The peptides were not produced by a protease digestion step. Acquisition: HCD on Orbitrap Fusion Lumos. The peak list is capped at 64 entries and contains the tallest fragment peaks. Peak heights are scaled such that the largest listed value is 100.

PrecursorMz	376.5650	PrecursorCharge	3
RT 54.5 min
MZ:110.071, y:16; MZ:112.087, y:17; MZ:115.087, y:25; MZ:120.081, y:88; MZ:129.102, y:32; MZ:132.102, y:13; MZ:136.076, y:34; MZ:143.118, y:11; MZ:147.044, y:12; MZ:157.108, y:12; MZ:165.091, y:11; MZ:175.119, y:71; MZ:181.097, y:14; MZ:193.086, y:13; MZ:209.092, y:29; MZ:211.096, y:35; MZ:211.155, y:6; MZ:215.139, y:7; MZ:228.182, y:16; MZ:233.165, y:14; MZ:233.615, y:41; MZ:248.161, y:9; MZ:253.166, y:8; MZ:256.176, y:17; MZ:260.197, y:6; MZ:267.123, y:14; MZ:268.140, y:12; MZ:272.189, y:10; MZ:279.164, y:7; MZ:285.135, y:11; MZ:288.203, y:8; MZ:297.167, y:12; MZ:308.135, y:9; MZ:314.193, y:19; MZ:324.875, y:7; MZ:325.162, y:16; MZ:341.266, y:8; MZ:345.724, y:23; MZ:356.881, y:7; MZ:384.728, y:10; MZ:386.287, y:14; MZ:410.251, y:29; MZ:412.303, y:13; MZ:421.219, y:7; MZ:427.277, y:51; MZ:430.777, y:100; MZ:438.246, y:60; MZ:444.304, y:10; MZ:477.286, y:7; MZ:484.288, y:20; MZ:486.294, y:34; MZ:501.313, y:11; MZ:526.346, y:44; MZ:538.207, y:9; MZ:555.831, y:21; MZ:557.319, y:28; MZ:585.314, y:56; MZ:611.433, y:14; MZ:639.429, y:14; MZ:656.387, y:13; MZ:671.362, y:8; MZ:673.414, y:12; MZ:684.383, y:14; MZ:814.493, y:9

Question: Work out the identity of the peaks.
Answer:
112.087	R-17 immonium
120.081	F immonium
157.108	y1-18
175.119	y1
268.140	b2
272.189	y4^2+
297.167	a3
308.135	b3-17
314.193	y2-17
325.162	b3
345.724	y5^2+
410.251	a4
421.219	b4-17
427.277	y3-17
430.777	y7^2+
438.246	b4
444.304	y3
477.286	b8^2+
526.346	y4-17
557.319	a5
585.314	b5
656.387	a6
673.414	y5-17
684.383	b6

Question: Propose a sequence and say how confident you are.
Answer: [Gln->pyro-Glu]-QRGLFVIRR
Chance of being right: 0.99
Close rivals: none

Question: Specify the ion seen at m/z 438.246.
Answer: m/z 438.246 corresponds to b4, i.e. the first 4 residues (QRGL), charge 1+.